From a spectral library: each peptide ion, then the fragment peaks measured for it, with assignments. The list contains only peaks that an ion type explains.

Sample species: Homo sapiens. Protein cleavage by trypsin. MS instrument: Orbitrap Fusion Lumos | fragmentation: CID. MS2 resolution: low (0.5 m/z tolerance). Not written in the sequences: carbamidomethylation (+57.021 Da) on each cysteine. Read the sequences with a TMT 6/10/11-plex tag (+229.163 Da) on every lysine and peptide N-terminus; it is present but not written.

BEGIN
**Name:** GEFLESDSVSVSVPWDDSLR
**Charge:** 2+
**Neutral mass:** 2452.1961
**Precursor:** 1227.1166
#m/z (Th),abundance,Ion
375.27,837,y3
416.33,491,b2
490.32,1997,y4
563.29,876,b3
676.42,948,b4
777.43,346,a5
805.45,1615,b5
871.35,654,y7-17
888.37,9999,y7
889.21,1119,y7+i
892.48,725,b6
987.44,775,y8
1007.48,7231,b7
1008.45,700,b7+i
1074.55,3708,y9
1075.45,597,y9+i
1076.43,655,b8-18
1094.58,1246,b8
1165.61,379,a9
1173.60,1546,y10
1174.62,408,y10+i
1175.55,1306,b9-18
1176.48,280,b9-18+i
1193.56,2556,b9
1218.25,763,parent-18^2
1260.67,3208,y11
1261.63,438,y11+i
1262.62,1121,b10-18
1280.70,1695,b10
1351.77,337,a11
1359.68,603,y12
1361.67,2842,b11-18
1379.74,2242,b11
1428.77,603,y13-18
1446.72,8202,y13
1447.69,1378,y13+i
1448.69,1878,b12-18
1466.73,1970,b12
1537.78,293,a13
1547.78,7231,b13-18
1548.80,967,b13-18+i
1561.76,603,y14
1565.81,2946,b13
1648.76,2585,y15
1649.72,438,y15+i
1759.72,309,y16-18
1777.81,1300,y16
1778.80,270,y16+i
1890.92,402,y17
1963.94,1736,b16
END
Probability correct: 0.99

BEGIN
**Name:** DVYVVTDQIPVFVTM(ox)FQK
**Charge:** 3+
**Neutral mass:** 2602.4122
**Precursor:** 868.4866
#m/z (Th),abundance,Ion
345.13,1056,b1
376.18,2481,y1
403.28,875,b5^2
444.26,581,b2
504.33,1462,y2
573.49,845,y7^2
575.44,1316,b8^2
631.97,6083,b9^2
651.39,2590,y3
652.35,1034,y3+i
671.58,9999,y9^2
706.39,1598,b4
707.42,888,b4+i
728.23,820,y10^2
798.37,1255,y4
803.61,1549,b12^2
805.48,2544,b5
806.44,1307,b5+i
853.15,2922,b13^2
899.50,2229,y5
900.37,1067,y5+i
903.86,976,b14^2
906.56,662,b6
998.49,1192,y6
999.46,557,y6+i
1114.83,1366,b17^2
1145.67,1483,y7
1146.57,905,y7+i
1149.59,1549,b8
1150.55,1030,b8+i
1262.67,8803,b9
1263.62,7182,b9+i
1341.69,7328,y9
1342.72,5170,y9+i
1458.76,1168,b11
1459.78,1153,b11+i
END
Probability correct: 0.99

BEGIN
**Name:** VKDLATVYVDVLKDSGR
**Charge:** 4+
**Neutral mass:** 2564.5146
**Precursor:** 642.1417
#m/z (Th),abundance,Ion
319.16,3283,y3
401.36,4182,b3^2
434.17,631,y4
457.80,684,b4^2
493.50,1121,b5^2
502.44,6425,y7^2
543.90,666,b6^2
593.54,1636,b7^2
609.54,277,y9^2
675.03,1717,b8^2
691.14,563,y10^2
711.60,1470,b13^3
724.61,1092,b9^2
746.58,503,y16^3
750.10,9999,b14^3
782.16,6074,b10^2
790.89,455,y12^2
791.51,487,y5
826.49,376,y13^2
831.64,467,b11^2
883.21,2329,y14^2
1447.89,209,b9
END
Probability correct: 0.99

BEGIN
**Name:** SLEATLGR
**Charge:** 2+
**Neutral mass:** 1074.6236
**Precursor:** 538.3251
#m/z (Th),abundance,Ion
317.20,1125,b1
430.24,1336,b2
517.32,7065,y5
518.51,1252,y5+i
529.39,9999,parent-18^2
531.38,2226,a3
559.31,3569,b3
731.41,2623,b5
759.30,1324,y7
844.51,1395,b6
901.49,1407,b7
END
Probability correct: 0.99